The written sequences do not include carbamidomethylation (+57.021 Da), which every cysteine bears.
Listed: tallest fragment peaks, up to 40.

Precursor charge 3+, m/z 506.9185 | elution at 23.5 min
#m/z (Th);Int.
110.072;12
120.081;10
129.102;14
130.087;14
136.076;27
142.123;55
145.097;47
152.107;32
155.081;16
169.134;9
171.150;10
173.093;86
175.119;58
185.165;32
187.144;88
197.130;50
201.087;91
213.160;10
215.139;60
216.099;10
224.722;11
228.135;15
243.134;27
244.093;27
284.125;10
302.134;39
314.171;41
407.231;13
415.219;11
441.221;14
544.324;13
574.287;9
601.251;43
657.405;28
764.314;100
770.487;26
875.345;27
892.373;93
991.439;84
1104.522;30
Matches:
#1 LTAELVQYCHER - 99%
Mods: only the fixed ones; Molecular formula: C65H103N19O21S; Precursor error: +2.6 ppm; Backbone bonds with an ion: 8 of 11; Protein: Fructose-bisphosphate aldolase (SMACR_07347, A0A8S8ZM75); Observed mass: 1517.734 Da; Order not shown by the fragments: L1-T2, A3-E4, H10-E11
Marked peaks:
* 764.314 = y5+
* 892.373 = y6+
* 201.087 = internal AE
* 187.144 = a2+
* 173.093 = internal TA
* 991.439 = y7+
* 215.139 = b2+
* 175.119 = y1+
* 197.130 = b2-H2O+
* 145.097 = internal TA-CO
* 601.251 = y4+
* 314.171 = internal AEL
* 302.134 = internal TAE
* 185.165 = internal LV-CO
* 1104.522 = y8+
* 136.076 = immonium Y
* 243.134 = internal EL
* 875.345 = y6-NH3+
* 155.081 = internal TA-H2O
* 228.135 = internal VQ
* 441.221 = y3+
* 110.072 = immonium H
* 415.219 = b4+
* 213.160 = internal LV
* 284.125 = internal TAE-H2O

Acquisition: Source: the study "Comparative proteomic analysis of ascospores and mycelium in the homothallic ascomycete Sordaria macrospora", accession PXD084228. Source species: Sordaria macrospora. Recorded for this sample: genotype: wild type; medium: SWG medium. Proteins were cut into peptides with trypsin. MS2 spectra: HCD, acquired on Q Exactive HF.